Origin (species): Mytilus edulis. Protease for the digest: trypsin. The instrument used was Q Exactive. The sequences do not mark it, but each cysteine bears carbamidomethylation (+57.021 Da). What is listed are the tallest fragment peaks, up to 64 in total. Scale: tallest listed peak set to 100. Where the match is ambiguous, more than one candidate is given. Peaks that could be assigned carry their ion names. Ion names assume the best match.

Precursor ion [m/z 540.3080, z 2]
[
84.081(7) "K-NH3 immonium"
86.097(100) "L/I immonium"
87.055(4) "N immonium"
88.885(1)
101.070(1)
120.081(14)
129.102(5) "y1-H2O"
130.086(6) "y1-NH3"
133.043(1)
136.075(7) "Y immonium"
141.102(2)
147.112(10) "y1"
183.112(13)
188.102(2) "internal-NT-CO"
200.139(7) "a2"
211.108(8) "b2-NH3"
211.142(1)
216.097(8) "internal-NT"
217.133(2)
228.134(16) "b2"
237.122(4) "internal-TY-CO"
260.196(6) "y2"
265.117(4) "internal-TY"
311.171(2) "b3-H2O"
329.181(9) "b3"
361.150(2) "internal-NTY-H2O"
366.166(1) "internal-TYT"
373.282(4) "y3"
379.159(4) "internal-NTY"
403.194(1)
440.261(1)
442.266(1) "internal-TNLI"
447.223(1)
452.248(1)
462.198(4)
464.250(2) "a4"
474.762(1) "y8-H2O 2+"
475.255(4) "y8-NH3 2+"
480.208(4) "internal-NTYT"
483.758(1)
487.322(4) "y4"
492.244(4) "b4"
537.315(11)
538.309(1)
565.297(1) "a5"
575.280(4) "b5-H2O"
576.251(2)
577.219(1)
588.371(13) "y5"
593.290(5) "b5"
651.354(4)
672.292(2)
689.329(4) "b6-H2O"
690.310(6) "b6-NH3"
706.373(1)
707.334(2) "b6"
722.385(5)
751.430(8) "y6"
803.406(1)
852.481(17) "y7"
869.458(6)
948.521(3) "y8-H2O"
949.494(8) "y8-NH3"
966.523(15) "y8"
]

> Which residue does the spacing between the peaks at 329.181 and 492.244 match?
Taking the difference yields 163.063, in agreement with tyrosine (Y), residue mass 163.063.

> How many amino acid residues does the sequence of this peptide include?
Length: 9 residues.

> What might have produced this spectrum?
INTYTNLIK 99%
Likely also present: LPFANPPAPR, charge 2, m/z 540.30; its peaks: b2 211.142, y4 440.261, y5 537.315, y6 651.354, y8 869.458